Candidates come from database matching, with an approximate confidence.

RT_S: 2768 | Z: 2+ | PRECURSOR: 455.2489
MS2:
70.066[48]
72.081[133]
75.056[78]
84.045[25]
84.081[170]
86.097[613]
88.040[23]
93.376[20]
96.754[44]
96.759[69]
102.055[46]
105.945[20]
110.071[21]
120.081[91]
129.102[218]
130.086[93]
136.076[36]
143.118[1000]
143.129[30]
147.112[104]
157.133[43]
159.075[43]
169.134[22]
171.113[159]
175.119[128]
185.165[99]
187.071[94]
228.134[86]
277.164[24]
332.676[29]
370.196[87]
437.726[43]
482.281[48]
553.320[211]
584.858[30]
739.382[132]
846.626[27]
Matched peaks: 175.119 [y1], 482.281 [y4], 553.320 [y5], 277.164 [y5++], 739.382 [y7], 370.196 [y7++], 171.113 [b2], 228.134 [b3], 332.676 [y6-H2O++], 143.118 [a2], 159.075 [int(GE-CO)], 187.071 [int(GE)], 84.045 [immonium E-H2O], 86.097 [immonium L/I], 102.055 [immonium E], 110.071 [immonium H]
Match: GIGEAGHIR (almost certain)
PTMs: none
Calculated monoisotopic mass: 908.4828 Da
Explained intensity: 66%
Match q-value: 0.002
Measured neutral mass: 908.483 Da
Residues the ladder does not order: G1-I2, G6-I8

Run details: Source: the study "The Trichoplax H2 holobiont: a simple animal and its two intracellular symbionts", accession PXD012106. Sample origin: Trichoplax sp. H2. Sample details: material: whole animals. enzyme=trypsin. Fragmentation: HCD; instrument: Q Exactive.